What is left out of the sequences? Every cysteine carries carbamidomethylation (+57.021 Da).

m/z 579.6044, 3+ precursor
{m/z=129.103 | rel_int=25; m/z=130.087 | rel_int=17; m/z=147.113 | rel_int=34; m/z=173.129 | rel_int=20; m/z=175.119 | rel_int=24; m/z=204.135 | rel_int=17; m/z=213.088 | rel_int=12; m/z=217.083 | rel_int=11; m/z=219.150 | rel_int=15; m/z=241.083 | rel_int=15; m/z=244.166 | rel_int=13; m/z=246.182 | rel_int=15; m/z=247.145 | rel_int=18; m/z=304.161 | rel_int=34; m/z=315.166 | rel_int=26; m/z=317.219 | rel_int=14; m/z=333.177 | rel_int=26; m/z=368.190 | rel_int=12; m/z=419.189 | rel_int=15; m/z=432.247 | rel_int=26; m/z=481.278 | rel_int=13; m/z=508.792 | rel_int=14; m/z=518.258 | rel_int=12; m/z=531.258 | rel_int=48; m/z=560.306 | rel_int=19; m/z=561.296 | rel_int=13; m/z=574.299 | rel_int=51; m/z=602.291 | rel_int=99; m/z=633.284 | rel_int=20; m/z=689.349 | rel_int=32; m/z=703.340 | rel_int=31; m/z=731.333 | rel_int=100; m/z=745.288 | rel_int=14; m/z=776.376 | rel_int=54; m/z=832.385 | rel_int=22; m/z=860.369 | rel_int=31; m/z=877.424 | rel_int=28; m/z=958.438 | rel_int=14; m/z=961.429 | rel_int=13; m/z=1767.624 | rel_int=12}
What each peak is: y1+ (147.113) | y2+ (246.182) | y3+ (317.219) | y4+ (432.247) | y5+ (560.306) | y6+ (689.349) | y7+ (776.376) | y8+ (877.424) | b5+ (531.258) | b6+ (602.291) | b7+ (731.333) | b8+ (860.369) | b9+ (961.429) | y1-H2O+ (129.103) | y1-NH3+ (130.087) | a6+ (574.299) | a7+ (703.340) | a8+ (832.385) | SE internal (217.083)
Best match: RSETGAEETSEQDAVK
Estimated confidence: 99%
Formula: C68H113N21O32 | Calculated mass: 1735.7861 Da | Measured neutral mass: 1735.791 Da

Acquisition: Apparently 1 µg total protein injected on a Q Exactive with a 12 cm column at room temperature; acetic acid may have been used in extraction. The protease used was trypsin. Tandem mass spectra were obtained by HCD.